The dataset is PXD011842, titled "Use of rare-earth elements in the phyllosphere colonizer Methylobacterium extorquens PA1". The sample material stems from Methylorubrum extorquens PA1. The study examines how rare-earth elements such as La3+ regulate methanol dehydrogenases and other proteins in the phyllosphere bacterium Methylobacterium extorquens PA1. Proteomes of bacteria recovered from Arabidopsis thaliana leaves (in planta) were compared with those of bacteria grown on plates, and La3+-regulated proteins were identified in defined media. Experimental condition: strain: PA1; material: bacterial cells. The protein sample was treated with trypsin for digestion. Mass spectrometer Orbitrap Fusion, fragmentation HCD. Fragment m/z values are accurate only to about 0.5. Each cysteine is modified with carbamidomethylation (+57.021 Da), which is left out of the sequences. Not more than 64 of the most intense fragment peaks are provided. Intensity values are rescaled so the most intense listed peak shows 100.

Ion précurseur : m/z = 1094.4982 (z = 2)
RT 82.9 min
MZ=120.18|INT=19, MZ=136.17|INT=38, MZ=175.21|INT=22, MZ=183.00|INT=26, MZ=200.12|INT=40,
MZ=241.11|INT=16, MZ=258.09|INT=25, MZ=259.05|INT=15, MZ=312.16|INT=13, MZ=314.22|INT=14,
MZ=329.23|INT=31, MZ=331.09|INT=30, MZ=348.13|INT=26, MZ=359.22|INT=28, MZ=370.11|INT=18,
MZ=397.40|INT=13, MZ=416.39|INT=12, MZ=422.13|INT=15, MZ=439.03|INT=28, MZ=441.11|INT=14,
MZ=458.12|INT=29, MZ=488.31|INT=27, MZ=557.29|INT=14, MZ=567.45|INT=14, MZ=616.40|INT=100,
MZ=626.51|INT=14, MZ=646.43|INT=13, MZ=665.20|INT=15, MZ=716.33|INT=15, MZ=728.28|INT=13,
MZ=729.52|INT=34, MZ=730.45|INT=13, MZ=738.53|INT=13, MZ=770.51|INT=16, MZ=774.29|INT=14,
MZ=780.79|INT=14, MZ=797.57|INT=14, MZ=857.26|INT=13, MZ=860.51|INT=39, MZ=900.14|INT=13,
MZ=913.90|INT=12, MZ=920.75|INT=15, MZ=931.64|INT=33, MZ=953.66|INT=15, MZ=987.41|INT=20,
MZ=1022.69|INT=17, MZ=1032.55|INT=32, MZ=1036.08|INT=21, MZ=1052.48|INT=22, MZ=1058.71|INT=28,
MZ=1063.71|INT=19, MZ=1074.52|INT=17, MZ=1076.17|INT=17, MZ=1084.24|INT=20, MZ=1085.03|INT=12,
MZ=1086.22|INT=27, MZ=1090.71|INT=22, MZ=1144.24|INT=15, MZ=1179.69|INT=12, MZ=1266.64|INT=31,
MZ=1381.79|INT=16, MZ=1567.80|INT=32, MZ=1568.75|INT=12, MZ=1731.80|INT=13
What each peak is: y1 (175.21), y3 (359.22), y4 (488.31), y6 (616.40), y7 (729.52), y8 (860.51), y9 (931.64), y10 (1032.55), y11 (1179.69), y12 (1266.64), y13 (1381.79), y15 (1567.80), b2 (200.12), b3 (329.23), b4 (458.12), b2-NH3 (183.00), b3-NH3 (312.16), b4-NH3 (441.11), imm(F) (120.18), imm(Y) (136.17), y7 13C (730.45), y15 13C (1568.75)
Assignment: AQEEYGEDSFTAMIGAEAIR
Assignment confidence: near certain
Intensity explained: 47%
Bond coverage: 15 of 19
Protein: DNA-directed RNA polymerase subunit beta' (rpoC, A9W8N9)
Position in protein: 169-188
Observed mass: 2186.982 Da